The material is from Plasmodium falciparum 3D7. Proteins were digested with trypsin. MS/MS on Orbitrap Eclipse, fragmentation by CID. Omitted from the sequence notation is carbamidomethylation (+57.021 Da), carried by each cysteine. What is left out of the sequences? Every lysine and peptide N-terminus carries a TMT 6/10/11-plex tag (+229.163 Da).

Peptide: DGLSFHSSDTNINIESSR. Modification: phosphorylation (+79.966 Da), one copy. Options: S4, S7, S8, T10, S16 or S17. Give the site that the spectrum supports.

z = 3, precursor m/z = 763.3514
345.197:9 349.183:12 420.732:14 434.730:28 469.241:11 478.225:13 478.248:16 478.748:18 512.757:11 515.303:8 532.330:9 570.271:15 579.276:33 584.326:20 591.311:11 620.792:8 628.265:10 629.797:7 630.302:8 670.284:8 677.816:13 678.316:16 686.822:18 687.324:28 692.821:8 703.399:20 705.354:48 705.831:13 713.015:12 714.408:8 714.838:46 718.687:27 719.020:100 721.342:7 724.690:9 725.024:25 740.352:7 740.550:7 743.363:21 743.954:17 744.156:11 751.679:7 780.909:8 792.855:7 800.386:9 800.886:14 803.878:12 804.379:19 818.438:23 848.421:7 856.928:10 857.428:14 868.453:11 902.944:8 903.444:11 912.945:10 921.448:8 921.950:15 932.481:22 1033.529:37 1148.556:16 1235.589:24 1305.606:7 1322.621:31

Localization to S4 is in line with y14++ at 803.878 and y12+ at 1322.621; localization to S7 is not. Take y14++ at 803.878, y11+ at 1235.589 and y12+ at 1322.621: this evidence fits S4 and not S8. The evidence from y9+ at 1033.529, y11+ at 1235.589 and y12+ at 1322.621 fits S4 and not T10. Position of the modification: S4. Written out: DGLS[Phospho]FHSSDTNINIESSR.

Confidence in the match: 99%
Labelled peaks: 345.197 [b1+] | 349.183 [y3+] | 434.730 [b6-H3PO4++] | 478.225 [y4+] | 478.248 [b7-H3PO4++] | 478.748 [b7-H3PO4++ 13C] | 515.303 [b3+] | 579.276 [b9-H3PO4++] | 584.326 [b4-H3PO4+] | 591.311 [y5+] | 628.265 [b9++] | 629.797 [b10-H3PO4++] | 630.302 [b10-H3PO4++ 13C] | 686.822 [b11-H3PO4++] | 687.324 [b11-H3PO4++ 13C] | 705.354 [y6+] | 721.342 [y13-H2O++] | 743.363 [b12-H3PO4++] | 800.386 [b13-H3PO4++] | 800.886 [b13-H3PO4++ 13C] | 803.878 [y14++] | 804.379 [y14++ 13C] | 818.438 [y7+] | 856.928 [b14-H3PO4++] | 857.428 [b14-H3PO4++ 13C] | 868.453 [b6-H3PO4+] | 921.448 [b15-H3PO4++] | 921.950 [b15-H3PO4++ 13C] | 932.481 [y8+] | 1033.529 [y9+] | 1148.556 [y10+] | 1235.589 [y11+] | 1322.621 [y12+]